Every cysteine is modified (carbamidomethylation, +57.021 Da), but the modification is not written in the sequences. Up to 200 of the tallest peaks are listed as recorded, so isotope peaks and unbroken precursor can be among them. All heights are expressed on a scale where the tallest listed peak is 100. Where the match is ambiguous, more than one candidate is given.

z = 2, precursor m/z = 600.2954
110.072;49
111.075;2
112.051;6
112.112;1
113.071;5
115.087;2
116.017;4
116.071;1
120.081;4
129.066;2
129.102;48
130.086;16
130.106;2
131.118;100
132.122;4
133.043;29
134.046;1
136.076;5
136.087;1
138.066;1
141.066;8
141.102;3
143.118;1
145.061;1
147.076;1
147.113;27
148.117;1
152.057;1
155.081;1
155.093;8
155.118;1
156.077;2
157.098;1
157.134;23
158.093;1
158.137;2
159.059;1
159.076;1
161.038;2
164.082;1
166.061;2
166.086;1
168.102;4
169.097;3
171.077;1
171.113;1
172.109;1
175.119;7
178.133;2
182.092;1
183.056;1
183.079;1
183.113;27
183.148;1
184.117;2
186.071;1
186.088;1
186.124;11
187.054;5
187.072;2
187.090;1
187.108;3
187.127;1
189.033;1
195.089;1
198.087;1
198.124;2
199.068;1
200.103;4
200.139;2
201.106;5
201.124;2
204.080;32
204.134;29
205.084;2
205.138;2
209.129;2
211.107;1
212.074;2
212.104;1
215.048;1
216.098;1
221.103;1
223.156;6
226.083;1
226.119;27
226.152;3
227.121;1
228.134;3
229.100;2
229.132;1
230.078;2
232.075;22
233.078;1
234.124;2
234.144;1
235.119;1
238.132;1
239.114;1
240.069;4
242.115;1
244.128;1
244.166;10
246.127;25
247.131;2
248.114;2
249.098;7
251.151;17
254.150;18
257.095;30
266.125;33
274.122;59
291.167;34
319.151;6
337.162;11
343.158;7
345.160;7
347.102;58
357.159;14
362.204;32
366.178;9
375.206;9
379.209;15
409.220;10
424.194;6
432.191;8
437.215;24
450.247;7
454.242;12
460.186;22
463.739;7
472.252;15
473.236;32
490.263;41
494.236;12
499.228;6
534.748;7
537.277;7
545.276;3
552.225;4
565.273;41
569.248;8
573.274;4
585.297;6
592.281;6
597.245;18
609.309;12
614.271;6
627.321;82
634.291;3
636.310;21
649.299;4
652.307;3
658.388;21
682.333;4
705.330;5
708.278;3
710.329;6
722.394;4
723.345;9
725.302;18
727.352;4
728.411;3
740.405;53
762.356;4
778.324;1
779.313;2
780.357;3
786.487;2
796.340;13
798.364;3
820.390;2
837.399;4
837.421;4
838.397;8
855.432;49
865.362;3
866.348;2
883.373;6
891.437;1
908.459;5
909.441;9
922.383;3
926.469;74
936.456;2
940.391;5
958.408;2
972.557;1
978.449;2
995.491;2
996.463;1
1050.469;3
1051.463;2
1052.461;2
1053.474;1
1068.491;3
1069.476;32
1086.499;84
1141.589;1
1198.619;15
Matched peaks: 147.11 = y1 +K; 204.13 = y2 +G; 291.17 = y3 +S; 362.20 = y4 +A; 490.26 = y5 +Q; 627.32 = y6 +H; 740.41 = y7 +I; 855.43 = y8 +D; 926.47 = y9 +A; 463.74 = y9++; 1086.50 = y10 +C; 274.12 = b2 +IC; 345.16 = b3 +A; 460.19 = b4 +D; 573.27 = b5 +I; 710.33 = b6 +H; 996.46 = b9 +QAS; 129.10 = y1-H2O; 130.09 = y1-NH3; 186.12 = y2-H2O; 187.11 = y2-NH3; 472.25 = y5-H2O; 473.24 = y5-NH3; 609.31 = y6-H2O; 722.39 = y7-H2O; 837.42 = y8-H2O; 908.46 = y9-H2O; 1068.49 = y10-H2O; 1069.48 = y10-NH3; 534.75 = y10-H2O++; 978.45 = b9-H2O; 246.13 = a2; 432.19 = a4; 545.28 = a5; 682.33 = a6; 141.07 = int(AS-H2O); 145.06 = int(SG); 159.08 = int(AS); 172.11 = int(QA-CO); 187.07 = int(AD); 198.09 = int(ASG-H2O); 200.10 = int(QA); 204.08 = int(CA-CO); 216.10 = int(ASG); 223.16 = int(IH-CO); 232.08 = int(CA); 238.13 = int(HQ-CO); 251.15 = int(IH); 266.13 = int(HQ); 337.16 = int(HQA); 347.10 = int(CAD); 366.18 = int(DIH); 379.21 = int(IHQ); 424.19 = int(HQAS); 437.22 = int(ADIH); 450.25 = int(IHQA); 494.24 = int(DIHQ); 110.07 = immonium H; 133.04 = immonium C(cam); 111.08 = immonium H M+1; 130.11 = y1-H2O M+1; 134.05 = immonium C(cam) M+1; 148.12 = y1 M+1; 205.08 = int(CA-CO) M+1; 205.14 = y2 M+1; 233.08 = int(CA) M+1; 247.13 = a2 M+1
Peptide matches:
- ICADIHQASGK [0.99]
Monoisotopic mass: 1198.5765 Da
Matched intensity: 62%
Backbone bonds with an ion: 10 of 10

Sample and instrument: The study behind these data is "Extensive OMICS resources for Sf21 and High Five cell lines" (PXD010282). Species listed for the study: Spodoptera frugiperda and Trichoplusia ni. Conditions of this sample: strain: Sf21; material: cells; extract: tryptic peptides, high pH reversed-phase prefractionated; method: MaxQuant Andromeda peak list, HCD FTMS. Enzyme: trypsin. These are deconvoluted peaks, so an ion of higher charge, the precursor included, can appear at its 1+ m/z.